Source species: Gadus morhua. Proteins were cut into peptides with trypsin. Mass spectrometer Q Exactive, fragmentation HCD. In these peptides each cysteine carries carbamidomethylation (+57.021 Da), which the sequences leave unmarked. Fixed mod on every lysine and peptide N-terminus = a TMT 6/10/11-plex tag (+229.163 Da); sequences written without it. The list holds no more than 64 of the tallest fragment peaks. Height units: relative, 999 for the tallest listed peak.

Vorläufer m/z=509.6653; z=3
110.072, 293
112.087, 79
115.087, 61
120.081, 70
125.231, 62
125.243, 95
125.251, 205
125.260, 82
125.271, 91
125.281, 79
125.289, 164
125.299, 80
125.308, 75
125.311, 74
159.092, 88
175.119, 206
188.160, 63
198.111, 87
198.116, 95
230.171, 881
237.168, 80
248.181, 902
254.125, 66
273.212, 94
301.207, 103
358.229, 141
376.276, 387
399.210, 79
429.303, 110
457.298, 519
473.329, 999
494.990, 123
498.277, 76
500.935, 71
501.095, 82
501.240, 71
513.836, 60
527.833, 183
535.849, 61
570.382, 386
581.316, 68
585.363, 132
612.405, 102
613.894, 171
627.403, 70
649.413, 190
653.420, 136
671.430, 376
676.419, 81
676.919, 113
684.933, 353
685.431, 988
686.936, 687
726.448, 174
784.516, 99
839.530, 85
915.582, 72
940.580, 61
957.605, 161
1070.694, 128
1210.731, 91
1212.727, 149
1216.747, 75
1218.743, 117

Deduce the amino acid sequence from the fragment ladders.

Precursor record: m/z 509.6653 | charge 3+ | neutral mass 1525.974 Da.

y series from the C-terminal end, starting value H2O + H+ (19.018):
y1 376.276: +357.258 = K(+229.16)
y2 473.329: +97.053 = P
y 957.605: +484.276 = a gap, left open
y 1070.694: +113.089 = L/I
What remains between the final y ion and the whole peptide (MH+)? 456.29 = a gap that fits A + R, or L/I + N, or Q + V, after taking off the terminal +229.16 (order open)

b ions: N-terminus first, starting mass one proton (1.007):
b1 301.207: +300.200 = A with the terminal +229.16
b2 358.229: +57.022 = G
b3 457.298: +99.069 = V
b4 570.382: +113.084 = L/I
b5 671.430: +101.048 = T
b6 784.516: +113.086 = L/I

Across the two ladders, b 784.516 to the complement of y 473.329: 270.14 = a gap that fits N + R (order open)

The steps fix AGVLTL[270.14]PK, where a mass stands for residues that they leave open. L is written for L/I.

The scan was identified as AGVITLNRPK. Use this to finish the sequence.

270.14 Da is NR, whose residues add up to 270.144.
Its calculated mass is 1525.971 Da, and the precursor gives 1525.974.

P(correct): 0.99
Explained peaks: 376.276 y1; 473.329 y2; 237.168 y2 2+; 957.605 y6; 1070.694 y7; 535.849 y7 2+; 613.894 y9 2+; 301.207 b1; 358.229 b2; 457.298 b3; 570.382 b4; 671.430 b5; 784.516 b6; 527.833 b8 2+; 612.405 y3-NH3; 726.448 y4-NH3; 839.530 y5-NH3; 940.580 y6-NH3; 653.420 b5-H2O; 273.212 a1; 429.303 a3; 112.087 immonium R-NH3; 230.171 cleaved tag